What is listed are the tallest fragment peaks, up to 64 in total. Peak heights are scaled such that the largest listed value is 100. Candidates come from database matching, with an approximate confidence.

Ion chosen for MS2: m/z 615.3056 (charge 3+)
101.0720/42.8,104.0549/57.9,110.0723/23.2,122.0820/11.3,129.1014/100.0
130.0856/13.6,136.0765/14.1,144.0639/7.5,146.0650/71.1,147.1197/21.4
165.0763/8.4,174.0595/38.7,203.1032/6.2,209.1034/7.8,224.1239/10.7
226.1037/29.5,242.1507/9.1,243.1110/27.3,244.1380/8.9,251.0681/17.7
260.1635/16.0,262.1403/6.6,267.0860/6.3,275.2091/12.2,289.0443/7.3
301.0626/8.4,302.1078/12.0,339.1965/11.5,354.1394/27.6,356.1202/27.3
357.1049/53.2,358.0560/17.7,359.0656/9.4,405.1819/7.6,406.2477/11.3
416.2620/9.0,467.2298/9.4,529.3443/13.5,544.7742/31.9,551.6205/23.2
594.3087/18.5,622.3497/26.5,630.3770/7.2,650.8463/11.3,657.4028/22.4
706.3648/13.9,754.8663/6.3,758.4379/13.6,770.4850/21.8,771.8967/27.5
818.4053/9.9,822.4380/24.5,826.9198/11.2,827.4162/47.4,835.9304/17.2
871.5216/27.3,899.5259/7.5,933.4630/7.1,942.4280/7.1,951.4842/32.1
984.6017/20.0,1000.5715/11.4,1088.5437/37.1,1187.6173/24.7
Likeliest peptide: [Acetyl]-MQNQIVHESISEMKK - 99%
Monoisotopic mass: 1842.8968 Da; Bonds covered: 9 of 14; Neutral mass: 1842.895 Da; Order not shown by the fragments: N3-Q4, S9-E12
What each peak is: 101.0720 (immonium Q) | 104.0549 (immonium M) | 110.0723 (immonium H) | 129.1014 (y1-H2O) | 130.0856 (y1-NH3) | 146.0650 (a1) | 174.0595 (b1) | 242.1507 (int(QI)) | 243.1110 (int(QN)) | 275.2091 (y2) | 354.1394 (int(HES)) | 406.2477 (y3) | 544.7742 (y9^2) | 594.3087 (y10^2) | 650.8463 (y11^2) | 706.3648 (y12-NH3^2) | 771.8967 (y13^2) | 822.4380 (y7) | 826.9198 (y14-H2O^2) | 827.4162 (y14-NH3^2) | 835.9304 (y14^2) | 933.4630 (y8-H2O) | 951.4842 (y8) | 1088.5437 (y9) | 1187.6173 (y10)
Likely co-fragmented peptide: ETTELQIQLR, charge 2, m/z 615.84; its peaks: 416.2620 (y3) | 529.3443 (y4) | 657.4028 (y5) | 770.4850 (y6) | 899.5259 (y7)

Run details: The analysed material came from Paramecium tetraurelia. Anti-FLAG M2 agarose immunoprecipitation from whole-cell lysates, glycine or 3xFLAG peptide elution; TCEP reduction, MMTS blocking, trypsin digestion; nanoACQUITY RP-18 nano-LC, 160 min ACN gradient, Q Exactive data-dependent MS/MS. Experimental condition: material: whole-cell extract; time: beginning of sexual cycle (meiosis); medium: WGP medium, then starved; extract: anti-FLAG immunoprecipitate. Protease: trypsin. The mass spectrometer used for acquisition was Q Exactive.